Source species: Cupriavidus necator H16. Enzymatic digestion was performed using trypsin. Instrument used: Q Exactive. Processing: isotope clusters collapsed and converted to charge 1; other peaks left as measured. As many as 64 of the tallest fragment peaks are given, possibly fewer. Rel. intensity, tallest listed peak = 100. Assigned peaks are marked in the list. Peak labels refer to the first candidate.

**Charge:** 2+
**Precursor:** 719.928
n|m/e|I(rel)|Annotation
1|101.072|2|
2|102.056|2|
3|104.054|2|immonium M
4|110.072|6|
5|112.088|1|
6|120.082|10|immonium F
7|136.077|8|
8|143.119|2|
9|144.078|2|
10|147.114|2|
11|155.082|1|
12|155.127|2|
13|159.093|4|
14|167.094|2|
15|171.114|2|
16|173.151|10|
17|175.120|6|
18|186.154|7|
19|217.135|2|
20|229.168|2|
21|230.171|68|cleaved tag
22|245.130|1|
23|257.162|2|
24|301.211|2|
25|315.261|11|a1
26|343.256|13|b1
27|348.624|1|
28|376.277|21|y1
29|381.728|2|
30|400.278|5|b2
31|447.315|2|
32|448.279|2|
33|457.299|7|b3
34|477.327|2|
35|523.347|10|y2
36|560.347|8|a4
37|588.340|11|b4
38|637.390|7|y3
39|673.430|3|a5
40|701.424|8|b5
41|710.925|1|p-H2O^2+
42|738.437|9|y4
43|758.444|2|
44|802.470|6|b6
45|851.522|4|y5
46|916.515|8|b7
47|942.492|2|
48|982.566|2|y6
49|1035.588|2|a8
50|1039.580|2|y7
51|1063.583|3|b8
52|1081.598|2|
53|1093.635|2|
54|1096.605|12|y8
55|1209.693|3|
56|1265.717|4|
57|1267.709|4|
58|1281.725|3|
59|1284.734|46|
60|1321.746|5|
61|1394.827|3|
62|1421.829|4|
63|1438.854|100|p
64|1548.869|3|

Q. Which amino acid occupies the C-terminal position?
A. Lysine (K)

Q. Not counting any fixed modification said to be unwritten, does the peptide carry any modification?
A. Yes, the following: a TMT 6/10/11-plex tag on the N-terminus and a TMT 6/10/11-plex tag on K9.

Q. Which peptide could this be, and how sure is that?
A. [+229.1629]-LGGMLTNFK[+229.1629] (confident, 99%)

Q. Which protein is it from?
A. Small ribosomal subunit protein uS2 (rpsB, Q0KA16), residues 96 to 104.

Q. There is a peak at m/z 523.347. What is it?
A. Identity of m/z 523.347: y2 - the last 2 residues (FK), charge 1+.

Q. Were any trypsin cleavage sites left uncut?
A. Zero.